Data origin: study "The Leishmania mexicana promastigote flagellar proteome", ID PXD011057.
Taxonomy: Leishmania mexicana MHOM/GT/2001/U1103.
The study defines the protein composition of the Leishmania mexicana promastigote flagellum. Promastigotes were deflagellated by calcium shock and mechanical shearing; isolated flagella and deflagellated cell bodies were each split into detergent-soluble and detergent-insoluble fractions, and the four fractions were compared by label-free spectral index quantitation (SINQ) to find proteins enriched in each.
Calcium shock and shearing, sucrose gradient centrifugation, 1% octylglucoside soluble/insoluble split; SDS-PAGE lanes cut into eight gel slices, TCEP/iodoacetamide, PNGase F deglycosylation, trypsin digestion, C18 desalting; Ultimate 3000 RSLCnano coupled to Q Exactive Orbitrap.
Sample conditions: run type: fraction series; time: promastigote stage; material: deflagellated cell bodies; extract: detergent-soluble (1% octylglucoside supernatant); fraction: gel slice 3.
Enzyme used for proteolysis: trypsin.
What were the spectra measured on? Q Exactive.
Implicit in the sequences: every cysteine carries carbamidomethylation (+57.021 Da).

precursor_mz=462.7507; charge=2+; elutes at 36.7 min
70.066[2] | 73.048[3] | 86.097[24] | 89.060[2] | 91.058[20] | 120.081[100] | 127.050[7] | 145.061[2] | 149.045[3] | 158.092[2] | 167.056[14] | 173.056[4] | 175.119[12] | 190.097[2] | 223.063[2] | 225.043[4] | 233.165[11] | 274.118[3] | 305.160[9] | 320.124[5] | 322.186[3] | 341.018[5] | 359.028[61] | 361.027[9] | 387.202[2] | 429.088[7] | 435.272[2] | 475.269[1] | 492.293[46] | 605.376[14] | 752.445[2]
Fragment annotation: 120.081 is imm. F | 492.293 is y4 | 86.097 is imm. L/I | 605.376 is y5 | 175.119 is y1 | 305.160 is y2-NH3 | 320.124 is b3 | 173.056 is b2 | 322.186 is y2 | 158.092 is y1-NH3 | 752.445 is y6 | 145.061 is a2 | 435.272 is y3 | 475.269 is y4-NH3
Assignment: GDFIGLFR, firm
Mods: none
Calculated mass: 923.4865 Da
Error: +0.4 ppm
Share of listed intensity explained: 59%
Bond coverage: 6 of 7
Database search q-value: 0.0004
From protein: Pyruvate, phosphate dikinase (LMXM_11_1000, E9ANP4)
Species: Leishmania mexicana
Precursor neutral mass: 923.487 Da
Order not fixed by the main ion series: G1-D2